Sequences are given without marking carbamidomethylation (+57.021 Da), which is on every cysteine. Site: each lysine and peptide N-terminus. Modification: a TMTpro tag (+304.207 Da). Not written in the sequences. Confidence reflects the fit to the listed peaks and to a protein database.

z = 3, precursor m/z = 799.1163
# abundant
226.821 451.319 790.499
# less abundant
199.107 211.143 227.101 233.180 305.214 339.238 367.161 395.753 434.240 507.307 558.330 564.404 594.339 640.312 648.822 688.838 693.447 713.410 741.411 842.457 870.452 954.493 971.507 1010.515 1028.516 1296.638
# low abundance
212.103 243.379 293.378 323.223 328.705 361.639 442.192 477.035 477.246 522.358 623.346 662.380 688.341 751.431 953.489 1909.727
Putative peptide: TTSFETGPNGPLVPELK [high]
Modified residues: only the fixed ones
Chemical formula: C96[13C]14H177N21[15N]4O33
Theoretical neutral mass: 2394.3292 Da
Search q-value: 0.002
Specificity: one end was not made by the enzyme
Stretches of unproven order: T1-T2, P8-G10, P11-V13
Matched peaks: internal PE-CO at 199.11, internal PL at 211.14, internal PN at 212.10, internal PE at 227.10, intact tag at 305.21, y4++ at 395.75, y1 at 451.32, b2 at 507.31, y2 at 564.40, b3 at 594.34, y3 at 693.45, a4 at 713.41, b4 at 741.41, y4 at 790.50, a5 at 842.46, b5 at 870.45, b6-H2O at 953.49, b6-H2O iso1 at 954.49, b6 at 971.51, b7-H2O at 1010.52, b7 at 1028.52, b10 at 1296.64

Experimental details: For digestion, trypsin was used. The measurements were made on Orbitrap Fusion Lumos.